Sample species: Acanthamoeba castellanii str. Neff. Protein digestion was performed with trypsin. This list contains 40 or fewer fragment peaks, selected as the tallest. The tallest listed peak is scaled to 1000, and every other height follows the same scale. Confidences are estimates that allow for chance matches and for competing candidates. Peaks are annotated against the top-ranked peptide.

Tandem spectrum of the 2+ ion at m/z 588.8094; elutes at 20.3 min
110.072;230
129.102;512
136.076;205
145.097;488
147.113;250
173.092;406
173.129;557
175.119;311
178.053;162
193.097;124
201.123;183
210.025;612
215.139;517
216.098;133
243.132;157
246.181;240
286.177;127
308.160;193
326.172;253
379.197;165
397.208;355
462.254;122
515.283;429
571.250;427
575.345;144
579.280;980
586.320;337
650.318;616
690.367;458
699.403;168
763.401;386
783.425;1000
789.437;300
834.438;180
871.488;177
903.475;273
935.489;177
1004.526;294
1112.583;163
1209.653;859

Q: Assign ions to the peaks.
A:
ion	m/z
y1 +K	147.113
y2 +V	246.181
y4 +TD	462.254
y5 +L	575.345
y6 +D	690.367
y7 +V	789.437
y8 +N	903.475
y9 +T	1004.526
b2 +TA	173.092
y1-18	129.102
a2	145.097

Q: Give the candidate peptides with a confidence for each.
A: TATNVDLTDVK (firm)
Likely co-fragmented peptide: ELTALAPSTM(ox)K (2+, m/z 589.31): b2 243.132, y5 579.280, y6 650.318, y7 763.401, b8 783.425, y8 834.438, y9 935.489